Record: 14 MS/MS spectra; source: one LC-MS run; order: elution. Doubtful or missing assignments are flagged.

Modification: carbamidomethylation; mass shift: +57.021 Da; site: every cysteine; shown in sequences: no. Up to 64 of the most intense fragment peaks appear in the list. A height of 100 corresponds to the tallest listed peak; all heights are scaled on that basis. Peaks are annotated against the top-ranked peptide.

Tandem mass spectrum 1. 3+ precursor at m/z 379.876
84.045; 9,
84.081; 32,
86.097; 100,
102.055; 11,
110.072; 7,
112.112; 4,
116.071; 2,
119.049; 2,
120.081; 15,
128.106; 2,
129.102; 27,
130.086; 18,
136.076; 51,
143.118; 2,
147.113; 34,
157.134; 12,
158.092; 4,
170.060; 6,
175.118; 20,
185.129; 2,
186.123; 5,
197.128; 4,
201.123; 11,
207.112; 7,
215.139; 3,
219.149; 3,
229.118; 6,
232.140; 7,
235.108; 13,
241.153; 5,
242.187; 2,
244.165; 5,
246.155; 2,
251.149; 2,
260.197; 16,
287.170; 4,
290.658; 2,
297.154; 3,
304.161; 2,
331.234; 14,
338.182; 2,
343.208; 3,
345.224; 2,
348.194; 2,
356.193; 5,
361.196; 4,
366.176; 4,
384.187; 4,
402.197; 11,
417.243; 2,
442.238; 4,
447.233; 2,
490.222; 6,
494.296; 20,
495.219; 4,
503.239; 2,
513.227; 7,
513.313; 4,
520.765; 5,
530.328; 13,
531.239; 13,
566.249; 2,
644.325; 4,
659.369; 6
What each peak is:
84.045	immonium E-H2O
84.081	immonium K-NH3
86.097	immonium L/I
102.055	a1
120.081	immonium F
129.102	y1-H2O
130.086	y1-NH3
147.113	y1
242.187	y2-H2O
260.197	y2
366.176	b6²⁺
384.187	b3-H2O
402.197	b3
Potential peptides: {"EK(+43.01)TLTDFIK": 0.50, "(+43.01)-EKTLTDFIK": 0.15, "DKSEALSFIK": 0.15}
Observed mass: 1136.606 Da

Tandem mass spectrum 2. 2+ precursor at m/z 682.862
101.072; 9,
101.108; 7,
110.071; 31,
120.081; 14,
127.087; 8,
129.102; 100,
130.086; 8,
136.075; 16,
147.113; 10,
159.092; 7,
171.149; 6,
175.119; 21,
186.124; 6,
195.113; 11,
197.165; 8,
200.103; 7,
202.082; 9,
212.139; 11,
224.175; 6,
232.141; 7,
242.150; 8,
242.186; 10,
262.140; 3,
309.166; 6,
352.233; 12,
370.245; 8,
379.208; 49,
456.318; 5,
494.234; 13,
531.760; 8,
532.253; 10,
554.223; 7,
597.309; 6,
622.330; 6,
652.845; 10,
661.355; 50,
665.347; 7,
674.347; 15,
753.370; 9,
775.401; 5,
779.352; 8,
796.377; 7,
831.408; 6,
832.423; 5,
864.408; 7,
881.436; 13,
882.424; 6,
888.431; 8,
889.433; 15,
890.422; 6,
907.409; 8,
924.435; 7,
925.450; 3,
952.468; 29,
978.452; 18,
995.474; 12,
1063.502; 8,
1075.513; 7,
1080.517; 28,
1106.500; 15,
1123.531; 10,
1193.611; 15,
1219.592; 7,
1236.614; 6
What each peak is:
101.072	immonium Q
101.108	a1
120.081	immonium F
175.119	y1
224.175	b2-H2O
232.141	y2
242.186	b2
352.233	b3-H2O
370.245	b3
379.208	y3
494.234	y4
674.347	prec-NH3²⁺
779.352	y6-NH3
796.377	y6
907.409	y7-NH3
924.435	y7
978.452	y8-NH3
995.474	y8
1106.500	y9-NH3
1123.531	y9
1219.592	y10-NH3
1236.614	y10
Potential peptides: {"KLQAQMK(+43.01)DFGR": 0.75}
Observed mass: 1363.709 Da

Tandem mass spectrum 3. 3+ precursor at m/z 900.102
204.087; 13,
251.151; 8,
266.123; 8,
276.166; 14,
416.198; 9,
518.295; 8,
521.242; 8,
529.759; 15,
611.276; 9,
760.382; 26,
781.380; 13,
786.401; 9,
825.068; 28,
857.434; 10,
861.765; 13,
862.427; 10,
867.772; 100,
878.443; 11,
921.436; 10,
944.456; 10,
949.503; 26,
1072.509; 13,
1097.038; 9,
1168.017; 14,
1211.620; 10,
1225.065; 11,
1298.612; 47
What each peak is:
266.123	b2
276.166	y2
416.198	b7²⁺
518.295	y4
521.242	b9-NH3²⁺
529.759	b9²⁺
786.401	y6
857.434	y7
944.456	b8
1072.509	y9
1298.612	y11
Potential peptides: {"HQHQQTAINLNNPESQAMHLETR selected as M+1": 0.70, "HQHQQTAINLNN(+0.98)PESQAMHLETR": 0.10, "HQHQQTAINLN(+0.98)NPESQAMHLETR": 0.05}
Either deamidation, or the instrument picked a heavier isotope.
Observed mass: 2697.284 Da (M+1 peak)

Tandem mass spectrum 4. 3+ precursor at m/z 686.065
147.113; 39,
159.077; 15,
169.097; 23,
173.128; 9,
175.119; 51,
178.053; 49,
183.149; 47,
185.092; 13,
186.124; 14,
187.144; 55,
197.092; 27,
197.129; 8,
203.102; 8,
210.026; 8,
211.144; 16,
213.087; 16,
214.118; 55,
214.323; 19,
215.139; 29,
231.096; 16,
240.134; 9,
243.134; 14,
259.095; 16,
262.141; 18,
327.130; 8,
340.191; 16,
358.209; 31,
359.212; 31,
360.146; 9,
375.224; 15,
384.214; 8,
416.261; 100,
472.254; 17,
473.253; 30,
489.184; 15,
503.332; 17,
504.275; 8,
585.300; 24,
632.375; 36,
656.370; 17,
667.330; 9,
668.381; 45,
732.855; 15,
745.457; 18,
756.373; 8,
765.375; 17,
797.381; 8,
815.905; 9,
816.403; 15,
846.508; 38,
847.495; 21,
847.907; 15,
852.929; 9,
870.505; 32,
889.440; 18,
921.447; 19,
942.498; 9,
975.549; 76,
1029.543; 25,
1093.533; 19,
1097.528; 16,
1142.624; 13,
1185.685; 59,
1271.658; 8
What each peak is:
147.113	y1
187.144	a2
197.129	b2-H2O
215.139	b2
503.332	y4
632.375	y5
745.457	y6
846.508	y7
870.505	b8
975.549	y8
1185.685	y10
Potential peptides: {"TLKLQGTQPIETLETVRK selected as M+1": 0.90}
PTMs: none
Theoretical neutral mass: 2054.1736 Da
Intensity explained: 28%
Observed mass: 2055.173 Da (M+1 peak)

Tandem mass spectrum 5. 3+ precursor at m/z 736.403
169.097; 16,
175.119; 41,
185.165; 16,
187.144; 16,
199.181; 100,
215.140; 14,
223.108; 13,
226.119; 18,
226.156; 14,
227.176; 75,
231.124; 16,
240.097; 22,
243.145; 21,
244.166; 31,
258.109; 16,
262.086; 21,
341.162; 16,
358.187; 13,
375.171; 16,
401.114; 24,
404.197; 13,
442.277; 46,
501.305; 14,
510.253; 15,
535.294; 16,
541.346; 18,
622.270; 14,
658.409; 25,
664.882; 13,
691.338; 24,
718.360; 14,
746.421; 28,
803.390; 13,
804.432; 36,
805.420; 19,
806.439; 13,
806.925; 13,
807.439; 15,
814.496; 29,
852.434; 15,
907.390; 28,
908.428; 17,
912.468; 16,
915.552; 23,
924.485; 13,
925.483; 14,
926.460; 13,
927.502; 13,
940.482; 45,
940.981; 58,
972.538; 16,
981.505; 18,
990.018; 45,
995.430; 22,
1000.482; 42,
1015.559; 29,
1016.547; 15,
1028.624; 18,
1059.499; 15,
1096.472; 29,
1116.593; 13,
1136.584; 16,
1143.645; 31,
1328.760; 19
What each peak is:
199.181	a2
227.176	b2
658.409	y5
664.882	y12²⁺
746.421	y13²⁺
814.496	y7
915.552	y8
940.482	y17²⁺
940.981	y17²⁺ iso1
981.505	y18-NH3²⁺
990.018	y18²⁺
1028.624	y9
1143.645	y10
1328.760	y12
Potential peptides: {"LLVGSEDYGKDLTGVQNLRK selected as M+2": 0.90}
PTMs: none
Theoretical neutral mass: 2204.1801 Da
Intensity explained: 35%
Observed mass: 2206.187 Da (M+2 peak)

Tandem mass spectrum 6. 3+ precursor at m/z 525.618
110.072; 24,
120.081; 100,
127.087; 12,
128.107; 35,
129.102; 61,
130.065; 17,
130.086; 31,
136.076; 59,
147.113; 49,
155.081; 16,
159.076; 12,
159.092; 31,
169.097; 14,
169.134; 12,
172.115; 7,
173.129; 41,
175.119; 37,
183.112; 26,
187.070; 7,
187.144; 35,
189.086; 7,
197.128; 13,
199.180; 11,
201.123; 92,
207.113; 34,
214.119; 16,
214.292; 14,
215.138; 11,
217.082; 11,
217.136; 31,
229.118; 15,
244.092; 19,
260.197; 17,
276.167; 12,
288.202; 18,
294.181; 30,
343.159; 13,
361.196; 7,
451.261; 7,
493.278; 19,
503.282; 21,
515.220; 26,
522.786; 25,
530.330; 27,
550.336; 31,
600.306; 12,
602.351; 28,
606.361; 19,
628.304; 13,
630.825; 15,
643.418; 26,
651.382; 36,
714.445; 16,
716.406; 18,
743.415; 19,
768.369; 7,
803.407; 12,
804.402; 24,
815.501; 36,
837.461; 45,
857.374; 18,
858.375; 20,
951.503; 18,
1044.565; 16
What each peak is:
110.072	immonium H
120.081	immonium F
129.102	y1-H2O
130.086	y1-NH3
147.113	y1
173.129	a2
183.112	b2-H2O
201.123	b2
294.181	y2
493.278	y4
522.786	y9²⁺
606.361	y5
630.825	y11²⁺
743.415	y6
1044.565	y9
Potential peptides: {"VTLSEGPFHIAQFK selected as M+1": 0.99}
PTMs: none
Theoretical neutral mass: 1572.8300 Da
Intensity explained: 36%
Observed mass: 1573.832 Da (M+1 peak)

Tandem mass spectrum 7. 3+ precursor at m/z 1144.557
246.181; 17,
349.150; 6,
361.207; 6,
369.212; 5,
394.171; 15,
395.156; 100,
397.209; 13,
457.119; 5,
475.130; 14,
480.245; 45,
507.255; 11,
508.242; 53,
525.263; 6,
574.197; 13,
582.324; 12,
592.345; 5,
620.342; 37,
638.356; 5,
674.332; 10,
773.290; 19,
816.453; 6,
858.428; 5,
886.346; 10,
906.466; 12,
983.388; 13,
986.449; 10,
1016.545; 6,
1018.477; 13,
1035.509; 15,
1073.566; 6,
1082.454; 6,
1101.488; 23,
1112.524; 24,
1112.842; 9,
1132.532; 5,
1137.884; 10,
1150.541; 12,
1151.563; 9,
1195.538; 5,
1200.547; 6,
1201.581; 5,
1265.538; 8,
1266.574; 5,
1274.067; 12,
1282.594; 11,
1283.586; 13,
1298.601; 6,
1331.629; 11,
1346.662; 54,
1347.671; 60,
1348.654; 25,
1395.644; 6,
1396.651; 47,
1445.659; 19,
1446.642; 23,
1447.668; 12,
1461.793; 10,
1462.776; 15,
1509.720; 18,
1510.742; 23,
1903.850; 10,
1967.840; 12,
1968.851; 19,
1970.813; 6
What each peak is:
246.181	y2
361.207	y3
394.171	b4-H2O
395.156	b4-NH3
397.209	int. PADI
507.255	b5-H2O
508.242	b5-NH3
525.263	b5
582.324	int. PVAEGK
620.342	b6-H2O
638.356	b6
816.453	b8-H2O
906.466	y8
1016.545	b10-H2O
1018.477	y9-NH3
1035.509	y9
1073.566	b11-H2O
1132.532	y10-H2O
1137.884	prec-NH3³⁺
1150.541	y10
1346.662	y12
1347.671	y12 iso1
1509.720	y13
Potential peptides: {"QPADIIPVAEGKFECTYYPVDEGKCTVDVK selected as M+3": 0.90}
PTMs: only the fixed ones
Theoretical neutral mass: 3427.6316 Da
Intensity explained: 48%
Observed mass: 3430.649 Da (M+3 peak)

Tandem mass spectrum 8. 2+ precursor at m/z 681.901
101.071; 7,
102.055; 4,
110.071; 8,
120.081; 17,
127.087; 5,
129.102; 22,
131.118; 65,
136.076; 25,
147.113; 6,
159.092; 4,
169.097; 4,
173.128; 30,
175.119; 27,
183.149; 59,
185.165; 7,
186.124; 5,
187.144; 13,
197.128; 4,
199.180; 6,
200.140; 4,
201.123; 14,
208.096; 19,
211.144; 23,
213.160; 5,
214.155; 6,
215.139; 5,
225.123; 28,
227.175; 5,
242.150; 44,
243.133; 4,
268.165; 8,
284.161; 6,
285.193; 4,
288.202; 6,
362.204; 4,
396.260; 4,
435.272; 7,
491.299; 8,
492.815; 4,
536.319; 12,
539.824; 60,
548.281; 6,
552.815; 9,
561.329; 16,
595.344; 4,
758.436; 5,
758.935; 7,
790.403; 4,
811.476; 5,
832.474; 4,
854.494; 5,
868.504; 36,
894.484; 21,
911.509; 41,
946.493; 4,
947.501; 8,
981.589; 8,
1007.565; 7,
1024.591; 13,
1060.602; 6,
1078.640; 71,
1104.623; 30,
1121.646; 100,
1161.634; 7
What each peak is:
101.071	immonium Q
120.081	immonium F
175.119	y1
214.155	a2
225.123	b2-NH3
242.150	b2
268.165	int. PLG
288.202	y2
435.272	y3
491.299	b5-H2O
536.319	y4
552.815	y9-NH3²⁺
561.329	y9²⁺
854.494	y6
894.484	y7-NH3
911.509	y7
1007.565	y8-NH3
1024.591	y8
1104.623	y9-NH3
1121.646	y9
Potential peptides: {"LQPLGK(+43.01)FTFLR": 0.90}
PTMs: carbamylation on K6
Theoretical neutral mass: 1361.7820 Da
Intensity explained: 40%
Observed mass: 1361.787 Da

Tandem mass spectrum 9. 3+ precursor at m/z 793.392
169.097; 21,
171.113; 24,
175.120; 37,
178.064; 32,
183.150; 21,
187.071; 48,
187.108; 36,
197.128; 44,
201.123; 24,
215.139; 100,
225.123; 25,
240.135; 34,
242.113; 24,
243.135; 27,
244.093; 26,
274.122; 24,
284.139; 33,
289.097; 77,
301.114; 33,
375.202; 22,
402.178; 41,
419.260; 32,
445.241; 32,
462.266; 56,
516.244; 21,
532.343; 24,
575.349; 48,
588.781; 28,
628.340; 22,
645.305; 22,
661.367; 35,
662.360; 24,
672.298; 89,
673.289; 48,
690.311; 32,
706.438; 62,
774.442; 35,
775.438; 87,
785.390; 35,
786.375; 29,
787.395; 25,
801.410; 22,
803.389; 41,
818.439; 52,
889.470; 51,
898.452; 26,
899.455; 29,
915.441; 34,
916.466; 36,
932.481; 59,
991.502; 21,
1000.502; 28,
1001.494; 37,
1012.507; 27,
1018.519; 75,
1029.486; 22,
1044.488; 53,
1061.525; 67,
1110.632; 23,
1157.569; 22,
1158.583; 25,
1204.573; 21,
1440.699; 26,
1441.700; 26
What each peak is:
171.113	int. IG
187.071	int. GE
215.139	a2
225.123	b2-H2O
243.135	b2
244.093	int. EN
274.122	int. LC
289.097	int. CQ
301.114	int. GEN
375.202	int. NFL
445.241	y4-NH3
462.266	y4
575.349	y5
672.298	b6-H2O
673.289	b6-NH3
690.311	b6
785.390	b7-H2O
786.375	b7-NH3
787.395	prec-H2O³⁺
801.410	y8-NH3
803.389	b7
818.439	y8
899.455	b8-NH3
915.441	y9-NH3
916.466	b8
932.481	y9
1044.488	y10-NH3
1061.525	y10
1157.569	y11-NH3
1204.573	b10
Potential peptides: {"EIGENFLLCQIENGGELGSK(+43.01)K": 0.85, "EIGENFLLCQIENGGELGSKK(+43.01)": 0.05}
The peaks do not settle the modification site.
PTMs: carbamylation on K20
Theoretical neutral mass: 2377.1584 Da
Intensity explained: 52%
Observed mass: 2377.154 Da

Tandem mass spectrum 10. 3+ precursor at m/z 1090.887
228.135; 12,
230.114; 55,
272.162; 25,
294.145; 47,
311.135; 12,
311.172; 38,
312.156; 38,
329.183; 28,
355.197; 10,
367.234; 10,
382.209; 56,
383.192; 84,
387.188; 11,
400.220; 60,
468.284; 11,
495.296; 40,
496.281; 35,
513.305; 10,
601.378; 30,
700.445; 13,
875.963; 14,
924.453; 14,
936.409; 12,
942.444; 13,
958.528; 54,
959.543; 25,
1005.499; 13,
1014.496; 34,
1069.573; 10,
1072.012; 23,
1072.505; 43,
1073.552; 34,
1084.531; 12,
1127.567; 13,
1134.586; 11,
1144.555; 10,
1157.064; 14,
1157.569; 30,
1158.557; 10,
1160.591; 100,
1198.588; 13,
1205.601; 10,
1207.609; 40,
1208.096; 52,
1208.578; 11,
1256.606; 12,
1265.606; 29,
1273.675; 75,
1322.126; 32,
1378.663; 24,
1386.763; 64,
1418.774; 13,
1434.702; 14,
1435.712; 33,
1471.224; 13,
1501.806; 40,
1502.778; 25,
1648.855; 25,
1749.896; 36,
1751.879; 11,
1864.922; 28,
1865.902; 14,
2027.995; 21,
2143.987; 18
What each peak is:
228.135	int. LN
230.114	b2
272.162	int. TVA
311.172	b3-H2O
312.156	b3-NH3
329.183	b3
382.209	b4-H2O
383.192	b4-NH3
387.188	int. DTGI
400.220	b4
495.296	b5-H2O
496.281	b5-NH3
513.305	b5
601.378	y5
700.445	y6
924.453	y16-NH3²⁺
958.528	y8
1005.499	y17-H2O²⁺
1014.496	y17²⁺
1072.012	y18²⁺
1072.505	y18²⁺ iso1
1073.552	y9
1084.531	prec-NH3³⁺
1157.064	y20²⁺
1157.569	y20²⁺ iso1
1160.591	y10
1198.588	y21-H2O²⁺
1207.609	y21²⁺
1256.606	y22-NH3²⁺
1273.675	y11
1322.126	y23²⁺
1378.663	y24²⁺
1386.763	y12
1501.806	y13
1648.855	y14
1749.896	y15
1864.922	y16
2027.995	y17
Potential peptides: {"QTVAILNDTGIDYDTFDILSDEEVRQGLK selected as M+2": 0.99}
PTMs: none
Theoretical neutral mass: 3267.6147 Da
Intensity explained: 74%
Observed mass: 3269.639 Da (M+2 peak)

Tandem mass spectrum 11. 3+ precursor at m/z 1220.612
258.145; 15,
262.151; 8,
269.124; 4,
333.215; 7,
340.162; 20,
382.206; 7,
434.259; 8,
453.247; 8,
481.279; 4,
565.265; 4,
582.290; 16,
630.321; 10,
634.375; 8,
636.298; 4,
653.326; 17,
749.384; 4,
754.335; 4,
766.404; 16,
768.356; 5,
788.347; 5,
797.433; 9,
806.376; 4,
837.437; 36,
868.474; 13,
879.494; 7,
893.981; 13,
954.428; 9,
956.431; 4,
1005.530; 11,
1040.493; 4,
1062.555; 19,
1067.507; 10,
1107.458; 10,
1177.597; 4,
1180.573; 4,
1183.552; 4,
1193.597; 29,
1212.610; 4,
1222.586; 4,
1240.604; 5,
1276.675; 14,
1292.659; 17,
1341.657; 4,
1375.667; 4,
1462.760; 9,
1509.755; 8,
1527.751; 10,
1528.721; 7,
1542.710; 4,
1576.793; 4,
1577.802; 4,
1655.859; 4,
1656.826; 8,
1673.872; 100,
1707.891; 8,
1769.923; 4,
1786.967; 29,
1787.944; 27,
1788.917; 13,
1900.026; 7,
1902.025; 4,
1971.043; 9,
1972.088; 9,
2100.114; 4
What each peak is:
258.145	b3
269.124	int. PNG
333.215	y3
340.162	int. PNQ
382.206	int. LPNG
434.259	y4
453.247	int. PNQL
481.279	int. PNGLV
582.290	int. PNQLE
634.375	y6
653.326	int. PNQLEA
788.347	b8-H2O
797.433	y7
837.437	y16²⁺
868.474	y8
893.981	y17²⁺
1005.530	y9
1062.555	y10
1107.458	b11
1193.597	y11
1276.675	y24²⁺
1292.659	y12
1462.760	y14
1576.793	y15
1577.802	y15 iso1
1655.859	y16-H2O
1656.826	y16-NH3
1673.872	y16
1769.923	y17-NH3
1786.967	y17
1900.026	y18
1971.043	y19
2100.114	y20
Potential peptides: {"GSLMGCSIDADPNQLEAILPNGLVMGHAYSITSVK selected as M+1": 0.98}
PTMs: only the fixed ones
Theoretical neutral mass: 3657.7841 Da
Intensity explained: 69%
Observed mass: 3658.814 Da (M+1 peak)

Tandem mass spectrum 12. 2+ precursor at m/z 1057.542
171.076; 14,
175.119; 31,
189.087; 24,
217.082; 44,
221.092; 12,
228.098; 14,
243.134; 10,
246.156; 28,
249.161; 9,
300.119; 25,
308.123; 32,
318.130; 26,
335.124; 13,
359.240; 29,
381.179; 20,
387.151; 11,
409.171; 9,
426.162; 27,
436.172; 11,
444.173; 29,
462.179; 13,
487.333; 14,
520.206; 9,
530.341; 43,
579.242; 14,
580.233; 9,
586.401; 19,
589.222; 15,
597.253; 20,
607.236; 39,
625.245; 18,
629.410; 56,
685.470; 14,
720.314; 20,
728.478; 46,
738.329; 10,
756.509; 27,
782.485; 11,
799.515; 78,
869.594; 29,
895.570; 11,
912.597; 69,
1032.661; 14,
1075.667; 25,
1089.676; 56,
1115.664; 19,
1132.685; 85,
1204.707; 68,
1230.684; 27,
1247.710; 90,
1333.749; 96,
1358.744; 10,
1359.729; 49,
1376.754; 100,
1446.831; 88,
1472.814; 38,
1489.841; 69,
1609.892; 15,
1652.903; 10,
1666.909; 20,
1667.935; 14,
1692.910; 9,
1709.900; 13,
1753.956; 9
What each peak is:
175.119	y1
189.087	a2
217.082	b2
221.092	int. GY
243.134	int. LE
246.156	y2
300.119	b3-H2O
308.123	int. SGY
318.130	b3
359.240	y3
387.151	b4-H2O
409.171	int. TSGY
444.173	b5-H2O
462.179	b5
530.341	y4
597.253	a6
607.236	b6-H2O
625.245	b6
629.410	y5
720.314	b7-H2O
728.478	y6
738.329	b7
782.485	y7-NH3
799.515	y7
895.570	y8-NH3
912.597	y8
1075.667	y9
1115.664	y10-NH3
1132.685	y10
1230.684	y11-NH3
1247.710	y11
1358.744	y12-H2O
1359.729	y12-NH3
1376.754	y12
1472.814	y13-NH3
1489.841	y13
1652.903	y14
1692.910	y15-NH3
Potential peptides: {"SETSGYLEDGYLAVVK(+43.01)LAR": 0.90}
PTMs: carbamylation on K16
Theoretical neutral mass: 2113.0691 Da
Intensity explained: 66%
Observed mass: 2113.069 Da

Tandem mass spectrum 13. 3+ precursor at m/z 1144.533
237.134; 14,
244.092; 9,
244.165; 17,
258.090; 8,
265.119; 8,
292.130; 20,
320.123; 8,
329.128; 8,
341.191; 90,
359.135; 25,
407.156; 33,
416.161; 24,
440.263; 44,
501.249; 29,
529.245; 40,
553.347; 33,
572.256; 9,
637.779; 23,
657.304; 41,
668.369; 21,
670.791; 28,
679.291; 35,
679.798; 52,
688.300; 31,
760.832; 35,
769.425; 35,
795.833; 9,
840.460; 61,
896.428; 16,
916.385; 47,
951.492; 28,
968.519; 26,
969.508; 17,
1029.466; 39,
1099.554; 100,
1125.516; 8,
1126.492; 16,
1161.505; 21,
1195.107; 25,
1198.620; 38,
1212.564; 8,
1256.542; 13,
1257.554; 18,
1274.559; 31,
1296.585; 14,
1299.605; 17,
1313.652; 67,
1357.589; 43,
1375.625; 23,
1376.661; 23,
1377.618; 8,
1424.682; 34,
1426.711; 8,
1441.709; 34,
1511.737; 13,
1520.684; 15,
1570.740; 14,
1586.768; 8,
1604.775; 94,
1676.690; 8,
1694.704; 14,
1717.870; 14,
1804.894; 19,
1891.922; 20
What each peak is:
237.134	int. VH
244.092	int. QD
258.090	b2
265.119	int. TY
292.130	int. YQ
341.191	y3
359.135	b3
407.156	int. YQD
416.161	b4
440.263	y4
501.249	a5
529.245	b5
553.347	y5
657.304	b6
668.369	y6
769.425	y7
840.460	y8
916.385	b9
951.492	y9-NH3
968.519	y9
1029.466	b10
1099.554	y10
1125.516	b11-H2O
1126.492	b11-NH3
1198.620	y11
1256.542	b12-H2O
1257.554	b12-H2O iso1
1274.559	b12
1313.652	y12
1357.589	b13-H2O
1375.625	b13
1424.682	y13-NH3
1441.709	y13
1586.768	y29²⁺
1604.775	y14
1694.704	b16-H2O
1717.870	y15
1804.894	y16
1891.922	y17
Potential peptides: {"CPTGIQSGDLNMTYSSIYQDVMQATDIVHGK selected as M+2": 0.95, "PCTGIQSGDLNMTYSSIYQDVMQATDIVHGK selected as M+2": 0.05}
The order of two neighbouring residues is in doubt.
PTMs: only the fixed ones
Theoretical neutral mass: 3428.5687 Da
Intensity explained: 73%
Observed mass: 3430.577 Da (M+2 peak)

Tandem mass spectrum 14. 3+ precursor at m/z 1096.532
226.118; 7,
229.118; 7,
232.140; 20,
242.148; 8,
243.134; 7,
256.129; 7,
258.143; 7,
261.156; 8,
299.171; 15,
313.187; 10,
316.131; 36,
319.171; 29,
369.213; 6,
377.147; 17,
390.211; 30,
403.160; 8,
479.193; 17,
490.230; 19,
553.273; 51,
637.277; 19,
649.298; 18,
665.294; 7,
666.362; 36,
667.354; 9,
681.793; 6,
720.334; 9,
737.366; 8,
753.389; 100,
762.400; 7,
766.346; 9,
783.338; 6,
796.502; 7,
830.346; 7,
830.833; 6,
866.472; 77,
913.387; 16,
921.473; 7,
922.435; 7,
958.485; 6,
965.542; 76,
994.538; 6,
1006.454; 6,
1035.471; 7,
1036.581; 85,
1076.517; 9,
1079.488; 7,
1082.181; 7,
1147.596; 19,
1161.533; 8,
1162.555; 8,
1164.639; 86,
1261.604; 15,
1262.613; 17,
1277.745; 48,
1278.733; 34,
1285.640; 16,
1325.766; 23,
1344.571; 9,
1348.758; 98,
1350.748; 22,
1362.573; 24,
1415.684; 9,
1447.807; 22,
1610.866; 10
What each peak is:
232.140	y2
242.148	int. QI
256.129	int. SPA
299.171	int. QAV
313.187	int. AIQ
316.131	int. PAM(+15.99)
319.171	y3
390.211	y4
479.193	int. PAM(+15.99)Y
553.273	y5
637.277	b5
649.298	int. PAM(+15.99)YVA
666.362	y6
753.389	y7
866.472	y8
913.387	b7
965.542	y9
1036.581	y10
1164.639	y11
1344.571	b11-H2O
1348.758	y13
1362.573	b11
Potential peptides: {"MTQIM(+31.99)FETFNSPAM(+15.99)YVAIQAVLSLYASGR": 0.65, "M(+31.99)TQIMFETFNSPAM(+15.99)YVAIQAVLSLYASGR": 0.20}
The peaks do not settle the modification site.
Observed mass: 3286.574 Da

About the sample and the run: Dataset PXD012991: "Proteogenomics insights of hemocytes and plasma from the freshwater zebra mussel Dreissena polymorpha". Sample origin: Dreissena polymorpha. The digestion used trypsin. Data acquired on Q Exactive.